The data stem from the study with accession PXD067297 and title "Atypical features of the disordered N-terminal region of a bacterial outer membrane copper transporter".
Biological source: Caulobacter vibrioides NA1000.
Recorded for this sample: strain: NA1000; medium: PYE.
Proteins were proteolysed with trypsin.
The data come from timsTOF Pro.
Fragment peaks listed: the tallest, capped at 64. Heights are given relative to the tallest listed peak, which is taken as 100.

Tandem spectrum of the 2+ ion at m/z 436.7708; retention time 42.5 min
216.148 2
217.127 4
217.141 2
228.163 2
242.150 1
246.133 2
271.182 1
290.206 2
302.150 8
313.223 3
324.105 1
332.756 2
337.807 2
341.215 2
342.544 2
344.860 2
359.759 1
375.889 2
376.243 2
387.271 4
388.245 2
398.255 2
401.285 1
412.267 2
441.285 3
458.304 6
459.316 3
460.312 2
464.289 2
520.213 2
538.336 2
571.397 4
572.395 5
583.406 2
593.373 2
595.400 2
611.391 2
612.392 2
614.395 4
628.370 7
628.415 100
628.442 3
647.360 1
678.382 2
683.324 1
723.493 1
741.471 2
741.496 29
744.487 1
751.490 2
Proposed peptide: MLGLAVLR
How sure: 99%
Lower-ranked matches: none in contention
Mods: none; Monoisotopic mass: 871.5313 Da; Precursor error: -4.9 ppm; Matched intensity: 66%; Source protein: Uncharacterized protein (CCNA_02986, A0A0H3CB51); Cleavage: one end was not made by the enzyme
Assignments:
y3: 387.27
y4: 458.30
y5: 571.40
y6: 628.42
y7: 741.50
b3: 302.15
y4-NH3: 441.29
y6-NH3: 611.39
a2: 217.14
GLA internal: 242.15
GLAV internal: 341.22